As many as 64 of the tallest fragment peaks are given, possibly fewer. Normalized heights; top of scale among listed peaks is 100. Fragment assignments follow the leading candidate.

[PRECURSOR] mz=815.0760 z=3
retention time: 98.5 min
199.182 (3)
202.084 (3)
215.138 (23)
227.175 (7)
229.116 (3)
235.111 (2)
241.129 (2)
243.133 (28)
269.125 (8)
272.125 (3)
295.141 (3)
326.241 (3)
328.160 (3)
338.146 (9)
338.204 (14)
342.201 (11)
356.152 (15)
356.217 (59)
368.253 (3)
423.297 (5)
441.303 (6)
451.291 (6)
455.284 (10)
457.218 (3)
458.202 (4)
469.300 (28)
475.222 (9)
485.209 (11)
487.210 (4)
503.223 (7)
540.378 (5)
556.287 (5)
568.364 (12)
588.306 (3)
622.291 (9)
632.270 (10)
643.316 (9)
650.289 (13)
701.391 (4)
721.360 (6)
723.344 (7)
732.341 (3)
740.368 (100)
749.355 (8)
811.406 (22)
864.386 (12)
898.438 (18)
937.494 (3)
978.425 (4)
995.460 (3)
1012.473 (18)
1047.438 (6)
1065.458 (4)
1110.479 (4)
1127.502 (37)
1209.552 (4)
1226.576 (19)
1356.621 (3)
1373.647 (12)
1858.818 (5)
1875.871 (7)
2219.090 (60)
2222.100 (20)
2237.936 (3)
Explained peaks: 215.138 -> a2; 227.175 -> int. IL; 243.133 -> b2; 269.125 -> int. PGN; 272.125 -> int. PSS; 295.141 -> int. FF; 326.241 -> int. LLV; 338.204 -> b3-H2O; 356.152 -> int. PGNS; 356.217 -> b3; 423.297 -> int. LLVP; 441.303 -> a4; 451.291 -> b4-H2O; 469.300 -> b4; 503.223 -> int. PGNSF; 556.287 -> y4; 568.364 -> b5; 643.316 -> y5; 650.289 -> int. PGNSFF; 723.344 -> y6-NH3; 740.368 -> y6; 811.406 -> y7; 898.438 -> y8; 995.460 -> y9-NH3; 1012.473 -> y9; 1110.479 -> y10-NH3; 1127.502 -> y10; 1209.552 -> y11-NH3; 1226.576 -> y11; 1356.621 -> y12-NH3; 1373.647 -> y12; 1858.818 -> y17-NH3; 1875.871 -> y17
Potential peptides: {"EILLVPGNSFFVDNSAPSSFFR": "very strong, 99%"}
Mods: none; Mass error: -6.5 ppm; Share of listed intensity explained: 68%; Bonds covered: 13 of 21; From protein: Kynurenine/alpha-aminoadipate aminotransferase, mitochondrial (Aadat, Q64602); Protein positions: 378-399; Organism: Rattus norvegicus; Neutral mass: 2442.206 Da; Residues whose order the peaks leave open: E1-I2, P6-F10, S19-R22

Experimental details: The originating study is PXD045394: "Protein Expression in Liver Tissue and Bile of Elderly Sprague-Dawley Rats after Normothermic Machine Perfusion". Species: Rattus norvegicus. Liver tissue homogenized and lyophilized; bile after 6 h perfusion; FASP digestion and desalting; nanoHPLC (UltiMate 3000) coupled to ESI-QTOF Impact II; ProteinScape label-free quantification, emPAI for bile. Recorded for this sample: strain: Sprague-Dawley; material: liver tissue. Protein cleavage by trypsin. Spectra from impact II.